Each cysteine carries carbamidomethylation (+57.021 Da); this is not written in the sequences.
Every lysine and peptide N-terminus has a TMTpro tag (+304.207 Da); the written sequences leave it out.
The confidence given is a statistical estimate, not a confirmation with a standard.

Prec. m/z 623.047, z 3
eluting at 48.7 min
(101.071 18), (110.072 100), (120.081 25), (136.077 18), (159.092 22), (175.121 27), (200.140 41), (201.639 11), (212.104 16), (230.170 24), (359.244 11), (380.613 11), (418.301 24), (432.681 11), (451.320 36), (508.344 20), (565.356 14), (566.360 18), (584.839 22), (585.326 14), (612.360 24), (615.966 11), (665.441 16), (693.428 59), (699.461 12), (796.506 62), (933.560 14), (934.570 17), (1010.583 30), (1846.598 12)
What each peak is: y_1 = 175.121, y_3 = 359.244, y_6 = 699.461, y_7 = 796.506, y_8 = 933.560, b_1 = 418.301, b_2 = 565.356, b_4 = 693.428, b_6 = 934.570, b_8^2+ = 584.839, internal-PN = 212.104, immonium Q = 101.071, immonium H = 110.072, immonium F = 120.081
Assignment: LFGALQHPNIIALR
Est. probability: 0.99
Alternatives: none found
Mods: only the fixed ones
Elemental formula: C81[13C]7H144N22[15N]2O20
Intensity explained: 57%
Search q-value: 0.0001
Protein match: Mitogen-activated protein kinase kinase kinase 10 (Map3k10, Q66L42)
Stretches of unproven order: G3-A4, L5-Q6, N9-I11, A12-L13

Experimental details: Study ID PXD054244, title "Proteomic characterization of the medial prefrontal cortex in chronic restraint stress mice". Species of origin: Mus musculus. Medial prefrontal cortex lysed in SDS buffer with protease inhibitors, reduced with DTT, alkylated with iodoacetamide, acetone precipitated, digested, TMT labelled; LC-MS/MS on Orbitrap Fusion Lumos. Recorded for this sample: material: medial prefrontal cortex. Protease: trypsin. Mass spectrometer used: Orbitrap Fusion Lumos.